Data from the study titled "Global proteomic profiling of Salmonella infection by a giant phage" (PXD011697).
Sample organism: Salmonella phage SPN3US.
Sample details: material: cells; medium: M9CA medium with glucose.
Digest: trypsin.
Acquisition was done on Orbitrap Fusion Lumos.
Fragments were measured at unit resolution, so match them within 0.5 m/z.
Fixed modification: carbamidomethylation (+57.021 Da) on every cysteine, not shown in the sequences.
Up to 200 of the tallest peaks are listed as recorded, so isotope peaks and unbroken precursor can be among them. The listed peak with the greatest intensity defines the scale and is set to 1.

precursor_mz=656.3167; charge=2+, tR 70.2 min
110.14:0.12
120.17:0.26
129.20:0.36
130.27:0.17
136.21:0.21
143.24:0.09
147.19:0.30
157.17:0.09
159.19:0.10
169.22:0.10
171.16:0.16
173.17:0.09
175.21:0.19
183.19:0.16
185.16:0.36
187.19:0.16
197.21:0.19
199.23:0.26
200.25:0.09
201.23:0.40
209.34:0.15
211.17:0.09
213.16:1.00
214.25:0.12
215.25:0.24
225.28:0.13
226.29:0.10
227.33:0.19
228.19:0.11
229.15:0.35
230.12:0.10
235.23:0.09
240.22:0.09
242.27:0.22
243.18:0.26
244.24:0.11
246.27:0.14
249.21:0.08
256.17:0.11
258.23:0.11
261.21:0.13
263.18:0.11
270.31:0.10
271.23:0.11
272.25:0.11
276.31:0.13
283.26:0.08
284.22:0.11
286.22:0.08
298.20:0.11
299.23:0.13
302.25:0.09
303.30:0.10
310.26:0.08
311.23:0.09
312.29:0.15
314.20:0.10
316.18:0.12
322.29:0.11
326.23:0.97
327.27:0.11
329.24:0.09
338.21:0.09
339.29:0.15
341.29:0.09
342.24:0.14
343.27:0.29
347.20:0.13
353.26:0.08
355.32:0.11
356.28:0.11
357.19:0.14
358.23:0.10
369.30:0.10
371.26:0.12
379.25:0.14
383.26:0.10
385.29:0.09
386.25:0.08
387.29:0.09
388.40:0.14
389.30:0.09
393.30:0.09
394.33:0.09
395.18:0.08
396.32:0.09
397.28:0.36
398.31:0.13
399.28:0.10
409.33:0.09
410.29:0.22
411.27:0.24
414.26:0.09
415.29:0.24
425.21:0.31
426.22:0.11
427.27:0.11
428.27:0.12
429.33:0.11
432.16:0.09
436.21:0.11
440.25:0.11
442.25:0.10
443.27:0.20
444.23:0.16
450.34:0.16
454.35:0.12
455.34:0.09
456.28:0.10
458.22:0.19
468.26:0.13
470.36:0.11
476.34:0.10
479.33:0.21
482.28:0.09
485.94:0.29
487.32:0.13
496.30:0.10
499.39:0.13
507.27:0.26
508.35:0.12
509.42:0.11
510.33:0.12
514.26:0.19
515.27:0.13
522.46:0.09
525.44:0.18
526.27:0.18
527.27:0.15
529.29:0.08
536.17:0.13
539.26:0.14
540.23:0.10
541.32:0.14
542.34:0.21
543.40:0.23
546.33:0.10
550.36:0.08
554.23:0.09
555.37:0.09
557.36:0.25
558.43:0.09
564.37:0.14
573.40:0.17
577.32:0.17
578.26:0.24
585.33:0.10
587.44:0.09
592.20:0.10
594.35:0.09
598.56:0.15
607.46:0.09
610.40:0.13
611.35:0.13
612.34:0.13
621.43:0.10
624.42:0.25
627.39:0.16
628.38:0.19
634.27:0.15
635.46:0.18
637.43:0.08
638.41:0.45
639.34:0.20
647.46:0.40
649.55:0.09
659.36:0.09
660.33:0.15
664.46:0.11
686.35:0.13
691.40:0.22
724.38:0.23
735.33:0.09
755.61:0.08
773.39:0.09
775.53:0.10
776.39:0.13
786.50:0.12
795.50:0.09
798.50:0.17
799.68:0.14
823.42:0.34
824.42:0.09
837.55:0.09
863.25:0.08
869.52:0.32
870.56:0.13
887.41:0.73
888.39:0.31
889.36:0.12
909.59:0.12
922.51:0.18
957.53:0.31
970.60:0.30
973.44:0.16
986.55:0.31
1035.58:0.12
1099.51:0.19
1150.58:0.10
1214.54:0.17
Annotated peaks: 213.16 b2, 326.23 b3, 887.41 y7, 647.46 precursor-H2O 2+, 129.20 y1-H2O, 397.28 a4, 185.16 a2, 425.21 b4, 888.39 y7 M+1, 986.55 y8, 147.19 y1, 724.38 y6, 136.21 imm. Y, 1099.51 y9, 577.32 y5, 1214.54 y10, 347.20 y3, 276.31 y2, 426.22 b4 M+1, 298.20 a3, 476.34 y4, 735.33 b6
Candidates:
1. PDLVYM[Oxidation]TEAEK (0.90)
Elemental formula: C57H90N12O21S; Calculated mass: 1310.6064 Da; Precursor mass error: +9.5 ppm; Backbone bonds with an ion: 10 of 10; Measured neutral mass: 1310.619 Da; Peptide ends: one end was not made by the enzyme; Order taken from the database: none